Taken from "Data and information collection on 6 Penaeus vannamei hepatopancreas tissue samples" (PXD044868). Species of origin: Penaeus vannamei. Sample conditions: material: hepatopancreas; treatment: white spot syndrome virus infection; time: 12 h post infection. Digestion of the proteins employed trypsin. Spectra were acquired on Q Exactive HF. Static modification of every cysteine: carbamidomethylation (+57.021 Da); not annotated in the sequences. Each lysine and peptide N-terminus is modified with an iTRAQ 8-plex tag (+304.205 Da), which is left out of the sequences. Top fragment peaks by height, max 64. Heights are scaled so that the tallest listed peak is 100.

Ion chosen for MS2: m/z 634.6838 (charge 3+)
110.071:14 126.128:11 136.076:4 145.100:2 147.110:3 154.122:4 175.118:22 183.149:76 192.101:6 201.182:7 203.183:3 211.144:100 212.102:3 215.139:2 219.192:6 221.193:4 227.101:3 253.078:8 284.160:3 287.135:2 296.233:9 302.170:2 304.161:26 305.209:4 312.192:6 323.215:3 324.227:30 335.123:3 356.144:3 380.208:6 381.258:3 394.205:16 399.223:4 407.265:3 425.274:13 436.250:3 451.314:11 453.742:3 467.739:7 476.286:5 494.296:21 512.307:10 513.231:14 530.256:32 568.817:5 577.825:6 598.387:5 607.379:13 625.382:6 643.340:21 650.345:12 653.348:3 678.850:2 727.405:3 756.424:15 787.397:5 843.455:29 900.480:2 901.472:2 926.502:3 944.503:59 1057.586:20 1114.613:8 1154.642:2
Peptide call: MVN(+0.98)HFIQEFK (prob. 0.60); alternatively anything else (prob. 0.40)
Matched peaks: 451.31 = y1; 598.39 = y2; 436.25 = b1; 650.35 = b3; 787.40 = b4; 394.21 = b4 2+; 467.74 = b5 2+; 110.07 = immonium H; 305.21 = cleaved tag